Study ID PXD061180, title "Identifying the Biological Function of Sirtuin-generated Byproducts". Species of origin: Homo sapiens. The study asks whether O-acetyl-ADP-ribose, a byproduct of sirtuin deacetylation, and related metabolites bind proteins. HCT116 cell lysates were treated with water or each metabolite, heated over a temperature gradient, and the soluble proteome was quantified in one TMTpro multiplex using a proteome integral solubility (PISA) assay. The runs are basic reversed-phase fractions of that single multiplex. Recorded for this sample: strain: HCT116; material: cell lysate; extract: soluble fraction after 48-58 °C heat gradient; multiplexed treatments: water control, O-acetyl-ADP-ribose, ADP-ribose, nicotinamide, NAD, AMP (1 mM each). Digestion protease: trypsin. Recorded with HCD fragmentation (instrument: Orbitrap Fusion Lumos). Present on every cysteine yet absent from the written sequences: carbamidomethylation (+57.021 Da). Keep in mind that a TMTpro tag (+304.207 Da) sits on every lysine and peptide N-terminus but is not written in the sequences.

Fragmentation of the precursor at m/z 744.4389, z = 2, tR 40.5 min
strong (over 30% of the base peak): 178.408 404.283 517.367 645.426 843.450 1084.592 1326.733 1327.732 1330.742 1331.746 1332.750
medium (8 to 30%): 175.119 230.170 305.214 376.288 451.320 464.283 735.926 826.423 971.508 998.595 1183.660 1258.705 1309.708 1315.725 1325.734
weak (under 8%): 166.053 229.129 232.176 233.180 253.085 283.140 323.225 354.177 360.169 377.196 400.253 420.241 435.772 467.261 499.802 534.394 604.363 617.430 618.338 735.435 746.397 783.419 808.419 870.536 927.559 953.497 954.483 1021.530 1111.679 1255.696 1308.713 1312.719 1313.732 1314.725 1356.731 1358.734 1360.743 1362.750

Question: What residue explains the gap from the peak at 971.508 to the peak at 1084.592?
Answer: That is a gap of 113.084, so it matches leucine or isoleucine (L/I) (residue mass 113.084).

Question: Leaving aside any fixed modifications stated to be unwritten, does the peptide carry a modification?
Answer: No, there is none to report.

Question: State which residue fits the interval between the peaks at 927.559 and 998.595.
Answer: The difference is 71.036, which corresponds to alanine (A), residue mass 71.037.

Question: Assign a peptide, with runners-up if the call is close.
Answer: VLQPGAGAIMAR
How sure: firm
Alternative assignments: -

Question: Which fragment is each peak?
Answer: {"y1": 175.12, "y3": 377.20, "y6": 618.34, "y8": 746.40, "y9": 843.45, "y10": 971.51, "y11": 1084.59, "b1": 404.28, "b2": 517.37, "b3": 645.43, "b6": 870.54, "b7": 927.56, "b8": 998.60, "b9": 1111.68, "y2-NH3": 229.13, "y3-NH3": 360.17, "y9-NH3": 826.42, "y10-NH3": 954.48, "a1": 376.29, "a3": 617.43, "parent-H2O^2+": 735.44, "parent-NH3^2+": 735.93, "internal-QPG": 283.14, "internal-QPGA": 354.18, "internal-PGAGAI": 467.26, "whole tag": 305.21}